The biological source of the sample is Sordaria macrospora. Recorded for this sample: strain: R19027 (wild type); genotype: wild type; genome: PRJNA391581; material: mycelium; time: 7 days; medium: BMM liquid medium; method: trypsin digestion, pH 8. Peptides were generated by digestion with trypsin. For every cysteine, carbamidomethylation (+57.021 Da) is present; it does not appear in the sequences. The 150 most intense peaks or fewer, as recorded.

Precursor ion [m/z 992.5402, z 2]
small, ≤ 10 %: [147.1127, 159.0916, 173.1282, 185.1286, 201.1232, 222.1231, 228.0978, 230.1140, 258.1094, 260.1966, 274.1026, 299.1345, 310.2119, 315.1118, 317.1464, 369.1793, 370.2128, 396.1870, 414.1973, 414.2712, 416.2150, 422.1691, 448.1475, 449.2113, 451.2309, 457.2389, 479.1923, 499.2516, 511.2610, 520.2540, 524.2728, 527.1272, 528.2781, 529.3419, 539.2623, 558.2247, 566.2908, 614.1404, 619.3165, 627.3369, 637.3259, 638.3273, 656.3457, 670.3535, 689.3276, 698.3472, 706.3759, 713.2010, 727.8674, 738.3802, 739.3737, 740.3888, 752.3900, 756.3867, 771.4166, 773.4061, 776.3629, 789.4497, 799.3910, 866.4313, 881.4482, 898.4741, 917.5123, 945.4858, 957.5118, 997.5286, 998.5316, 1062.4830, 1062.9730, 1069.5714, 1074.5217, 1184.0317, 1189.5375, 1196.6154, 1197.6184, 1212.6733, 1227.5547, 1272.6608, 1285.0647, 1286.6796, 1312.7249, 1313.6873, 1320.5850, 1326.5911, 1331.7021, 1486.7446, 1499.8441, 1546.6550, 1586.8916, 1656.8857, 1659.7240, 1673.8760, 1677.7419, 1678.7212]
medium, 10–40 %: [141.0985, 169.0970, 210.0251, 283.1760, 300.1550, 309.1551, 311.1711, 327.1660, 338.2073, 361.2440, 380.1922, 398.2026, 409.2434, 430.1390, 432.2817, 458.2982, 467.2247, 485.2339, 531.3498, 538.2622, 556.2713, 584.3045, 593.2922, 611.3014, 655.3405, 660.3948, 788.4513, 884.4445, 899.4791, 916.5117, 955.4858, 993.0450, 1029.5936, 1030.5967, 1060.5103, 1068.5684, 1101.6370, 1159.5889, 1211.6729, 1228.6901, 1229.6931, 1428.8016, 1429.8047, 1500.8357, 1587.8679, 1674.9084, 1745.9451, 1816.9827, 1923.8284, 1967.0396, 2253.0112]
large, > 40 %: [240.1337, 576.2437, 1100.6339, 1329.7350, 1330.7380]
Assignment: APAASSAVTQALQQEVATLK
P(correct): 99%
Chemical formula: C85H146N24O30
Theoretical neutral mass: 1983.0637 Da
Precursor mass error: +1.1 ppm
Bond coverage: 18 of 19
Protein: EB1 C-terminal domain-containing protein (SMACR_06655, A0A8S8ZU95)
Taxon: Sordaria macrospora
Observed mass: 1983.066 Da
Peak assignments: y1 = 147.1127, b2 = 169.0970, VT-CO internal = 173.1282, AL internal = 185.1286, VT internal = 201.1232, b3-H2O = 222.1231, TQ internal = 230.1140, b3 = 240.1337, QE internal = 258.1094, y2 = 260.1966, a4 = 283.1760, EVA internal = 300.1550, b4 = 311.1711, AASS internal = 317.1464, PAAS internal = 327.1660, y3 = 361.2440, b5-H2O = 380.1922, b5 = 398.2026, PAASS internal = 414.1973, y4-H2O = 414.2712, y4 = 432.2817, a6 = 457.2389, b6-H2O = 467.2247, b6 = 485.2339, LQQE internal = 499.2516, a7 = 528.2781, y5 = 531.3498, b7-H2O = 538.2622, b7-H2O isotope = 539.2623, b7 = 556.2713, b8-H2O = 637.3259, b8-H2O isotope = 638.3273, b8 = 655.3405, b8 isotope = 656.3457, y6 = 660.3948, b9-H2O = 738.3802, b9 = 756.3867, y7-NH3 = 771.4166, y7 = 788.4513, y7 isotope = 789.4497, b10-H2O = 866.4313, b10 = 884.4445, y8-NH3 = 899.4791, y8 = 916.5117, y8 isotope = 917.5123, b11 = 955.4858, y9 = 1029.5936, y9 isotope = 1030.5967, b12 = 1068.5684, b12 isotope = 1069.5714, y10 = 1100.6339, y10 isotope = 1101.6370, b13 = 1196.6154, b13 isotope = 1197.6184, y11-NH3 = 1211.6729, y11-NH3 isotope = 1212.6733, y11 = 1228.6901, y11 isotope = 1229.6931, y12 = 1329.7350, y12 isotope = 1330.7380, y13 = 1428.8016, y13 isotope = 1429.8047, y14 = 1499.8441, y16-NH3 = 1656.8857